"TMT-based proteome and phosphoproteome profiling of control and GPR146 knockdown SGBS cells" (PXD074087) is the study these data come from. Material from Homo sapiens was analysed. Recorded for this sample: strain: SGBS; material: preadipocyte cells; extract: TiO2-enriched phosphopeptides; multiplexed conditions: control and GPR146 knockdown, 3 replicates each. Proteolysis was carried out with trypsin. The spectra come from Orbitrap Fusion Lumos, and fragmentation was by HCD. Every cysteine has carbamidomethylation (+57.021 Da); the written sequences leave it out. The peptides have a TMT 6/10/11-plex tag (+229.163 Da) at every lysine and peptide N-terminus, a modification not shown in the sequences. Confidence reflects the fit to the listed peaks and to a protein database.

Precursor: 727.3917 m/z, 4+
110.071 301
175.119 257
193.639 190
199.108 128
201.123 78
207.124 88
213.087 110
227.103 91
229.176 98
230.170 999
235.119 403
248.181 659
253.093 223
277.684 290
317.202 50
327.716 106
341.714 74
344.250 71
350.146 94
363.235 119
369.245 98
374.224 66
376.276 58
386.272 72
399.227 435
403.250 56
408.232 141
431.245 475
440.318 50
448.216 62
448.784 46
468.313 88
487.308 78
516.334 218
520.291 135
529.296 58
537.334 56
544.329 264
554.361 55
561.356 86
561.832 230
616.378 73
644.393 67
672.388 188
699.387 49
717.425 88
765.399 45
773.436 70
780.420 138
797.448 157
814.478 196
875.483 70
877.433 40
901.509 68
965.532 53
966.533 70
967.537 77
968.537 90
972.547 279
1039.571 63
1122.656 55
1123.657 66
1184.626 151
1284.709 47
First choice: RVS[Phospho]QDLEVEKPDASPTSLQLR, probability 99%
Molecular formula: C116[13C]8H211N32[15N]2O43P
Calculated monoisotopic mass: 2905.5316 Da
Mass error: +2.1 ppm
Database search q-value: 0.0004
Taxon: Homo sapiens
Observed mass: 2905.538 Da
Residues the ladder does not order: V2-D5, L6-K10, P11-D12, S17-L20
Peaks accounted for: 175.12 y1+ +R; 616.38 y5+; 717.43 y6+ +T; 814.48 y7+ +P; 901.51 y8+ +S; 972.55 y9+ +A; 1184.63 y11+ +PD; 386.27 b1+ +R; 193.64 b1++; 448.22 b5++; 468.31 b2-NH3+; 554.36 b3-H3PO4+; 277.68 b3-H3PO4++; 341.71 b4-H3PO4++; 797.45 b5-H3PO4+; 1039.57 b7-H3PO4+; 520.29 b7-H3PO4++; 399.23 internal PTSL; 699.39 internal EKPD; 230.17 cleaved tag